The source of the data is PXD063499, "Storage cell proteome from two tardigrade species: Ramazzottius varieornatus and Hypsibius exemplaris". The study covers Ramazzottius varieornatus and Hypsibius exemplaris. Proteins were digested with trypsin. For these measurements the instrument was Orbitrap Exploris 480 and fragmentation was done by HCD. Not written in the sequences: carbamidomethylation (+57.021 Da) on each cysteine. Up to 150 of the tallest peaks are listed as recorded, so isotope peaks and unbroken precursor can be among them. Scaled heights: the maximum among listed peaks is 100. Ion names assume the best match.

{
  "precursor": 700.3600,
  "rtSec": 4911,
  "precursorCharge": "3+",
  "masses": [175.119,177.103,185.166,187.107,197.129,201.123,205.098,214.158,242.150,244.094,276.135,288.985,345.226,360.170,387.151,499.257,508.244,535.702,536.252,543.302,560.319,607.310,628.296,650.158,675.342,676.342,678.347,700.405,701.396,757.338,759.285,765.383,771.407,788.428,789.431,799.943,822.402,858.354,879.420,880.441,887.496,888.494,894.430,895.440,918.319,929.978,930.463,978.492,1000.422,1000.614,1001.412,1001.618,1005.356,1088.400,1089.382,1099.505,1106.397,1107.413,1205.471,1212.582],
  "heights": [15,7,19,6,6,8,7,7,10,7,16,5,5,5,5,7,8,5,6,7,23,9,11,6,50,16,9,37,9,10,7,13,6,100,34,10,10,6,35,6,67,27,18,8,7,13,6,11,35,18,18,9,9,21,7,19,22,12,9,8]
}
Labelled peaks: 175.12 = y1 +R, 345.23 = y3 +AV, 560.32 = y5 +NT, 675.34 = y6 +D, 788.43 = y7 +I, 887.50 = y8 +V, 242.15 = b2 +LQ, 499.26 = b4 +QE, 628.30 = b5 +E, 757.34 = b6 +E, 1000.42 = b8 +QD, 1099.51 = b9 +V, 1212.58 = b10 +L, 771.41 = y7-NH3, 214.16 = a2, 244.09 = internal QD, 387.15 = internal QEE, 676.34 = y6 13C, 789.43 = y7 13C, 888.49 = y8 13C
Peptide matches:
#1 LQQEEEQDVLVIDNTAVR (prob. 0.99)
Modified residues: none
Error: +1.9 ppm
Share of listed intensity explained: 51%
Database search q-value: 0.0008
Protein: methylmalonyl-CoA mutase (RvY_18073-1, A0A1D1W532)
Position in protein: 495-512
Observed mass: 2098.058 Da